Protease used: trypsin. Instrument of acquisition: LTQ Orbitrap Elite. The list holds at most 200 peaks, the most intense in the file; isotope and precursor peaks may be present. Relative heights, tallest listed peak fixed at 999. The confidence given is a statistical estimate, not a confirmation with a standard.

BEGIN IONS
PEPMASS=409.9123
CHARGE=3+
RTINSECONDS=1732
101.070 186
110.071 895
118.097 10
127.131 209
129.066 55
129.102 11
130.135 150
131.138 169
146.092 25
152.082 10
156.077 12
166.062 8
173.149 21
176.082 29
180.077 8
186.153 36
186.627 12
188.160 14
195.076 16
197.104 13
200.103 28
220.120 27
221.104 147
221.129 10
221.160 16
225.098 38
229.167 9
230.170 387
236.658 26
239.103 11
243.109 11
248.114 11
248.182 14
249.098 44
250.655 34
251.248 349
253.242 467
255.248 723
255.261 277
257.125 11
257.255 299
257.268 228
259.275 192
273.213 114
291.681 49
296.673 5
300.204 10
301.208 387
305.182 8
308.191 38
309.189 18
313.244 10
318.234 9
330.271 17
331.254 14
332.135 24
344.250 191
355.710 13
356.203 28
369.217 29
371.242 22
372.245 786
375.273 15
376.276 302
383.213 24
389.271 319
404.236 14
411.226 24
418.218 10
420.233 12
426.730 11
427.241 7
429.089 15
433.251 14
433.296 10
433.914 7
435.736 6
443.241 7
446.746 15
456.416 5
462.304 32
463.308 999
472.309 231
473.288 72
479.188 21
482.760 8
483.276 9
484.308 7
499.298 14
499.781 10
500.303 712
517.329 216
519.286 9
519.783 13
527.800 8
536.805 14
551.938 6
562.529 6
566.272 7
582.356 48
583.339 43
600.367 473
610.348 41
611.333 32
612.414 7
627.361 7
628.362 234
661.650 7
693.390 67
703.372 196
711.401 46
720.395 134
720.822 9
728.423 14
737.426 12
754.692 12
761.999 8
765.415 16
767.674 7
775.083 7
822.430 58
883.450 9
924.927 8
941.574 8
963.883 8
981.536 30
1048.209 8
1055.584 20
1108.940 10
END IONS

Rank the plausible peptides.
[+229.1629]-AAQQHSK[+229.1629], 0.99

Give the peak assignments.
| m/z | ion |
|---|---|
| 376.276 | y1 |
| 463.308 | y2 |
| 600.367 | y3 |
| 728.423 | y4 |
| 301.208 | b1 |
| 372.245 | b2 |
| 500.303 | b3 |
| 628.362 | b4 |
| 765.415 | b5 |
| 383.213 | b5++ |
| 426.730 | b6++ |
| 582.356 | y3-H2O |
| 583.339 | y3-NH3 |
| 291.681 | y3-H2O++ |
| 711.401 | y4-NH3 |
| 355.710 | y4-H2O++ |
| 356.203 | y4-NH3++ |
| 420.233 | y5-NH3++ |
| 483.276 | b3-NH3 |
| 610.348 | b4-H2O |
| 611.333 | b4-NH3 |
| 418.218 | b6-NH3++ |
| 273.213 | a1 |
| 344.250 | a2 |
| 472.309 | a3 |
| 737.426 | a5 |
| 404.236 | precursor-NH3+++ |
| 197.104 | internal-HS-CO |
| 200.103 | internal-AQ |
| 225.098 | internal-HS |
| 257.125 | internal-QQ |
| 101.070 | imm(Q) |
| 110.071 | imm(H) |
| 230.170 | tag ion |
| 127.131 | reporter |
| 130.135 | reporter |
| 131.138 | reporter |

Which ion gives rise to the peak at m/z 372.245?
m/z 372.245 is due to b2, that is, the first 2 residues (AA), charge 1+.